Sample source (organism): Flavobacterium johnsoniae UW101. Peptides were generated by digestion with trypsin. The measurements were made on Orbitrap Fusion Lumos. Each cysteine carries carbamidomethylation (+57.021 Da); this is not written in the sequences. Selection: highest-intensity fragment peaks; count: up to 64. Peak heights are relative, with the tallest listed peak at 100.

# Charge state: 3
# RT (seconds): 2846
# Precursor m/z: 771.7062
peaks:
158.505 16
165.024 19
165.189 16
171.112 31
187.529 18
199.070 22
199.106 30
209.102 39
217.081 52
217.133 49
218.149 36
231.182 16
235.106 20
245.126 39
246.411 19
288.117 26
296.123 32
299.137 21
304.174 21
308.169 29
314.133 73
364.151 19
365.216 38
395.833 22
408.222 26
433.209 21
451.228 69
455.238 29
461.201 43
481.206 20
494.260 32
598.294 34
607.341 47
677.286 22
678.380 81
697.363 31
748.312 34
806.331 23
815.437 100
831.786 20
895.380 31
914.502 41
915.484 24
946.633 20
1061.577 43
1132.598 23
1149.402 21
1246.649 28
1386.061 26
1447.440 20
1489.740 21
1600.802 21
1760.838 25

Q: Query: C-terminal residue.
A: K, lysine.

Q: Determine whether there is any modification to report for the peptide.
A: No modification to report.

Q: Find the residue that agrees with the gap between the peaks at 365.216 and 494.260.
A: Spacing 129.044 -> glutamate (E), residue mass 129.043.

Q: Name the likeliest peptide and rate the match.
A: {"FPTDFSEAATNAFVHALEFAK": "99%"}

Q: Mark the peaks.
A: 171.112 -> int PT-CO, 199.070 -> int TD-H2O, 199.106 -> int PT, 209.102 -> int HA, 217.081 -> int TD, 217.133 -> a2, 218.149 -> y2, 235.106 -> int FS, 245.126 -> b2, 288.117 -> int SEA, 296.123 -> int PTD-H2O, 304.174 -> y5 2+, 308.169 -> int VHA, 314.133 -> int PTD, 364.151 -> int TDF, 365.216 -> y3, 408.222 -> y7 2+, 433.209 -> a4, 451.228 -> int HALE, 455.238 -> int AFVH, 461.201 -> b4, 494.260 -> y4, 607.341 -> y5, 677.286 -> b6-H2O, 678.380 -> y6, 806.331 -> b7-H2O, 815.437 -> y7, 895.380 -> b8, 914.502 -> y8, 1061.577 -> y9, 1132.598 -> y10, 1246.649 -> y11, 1600.802 -> y15-H2O

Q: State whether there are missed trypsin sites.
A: There are none.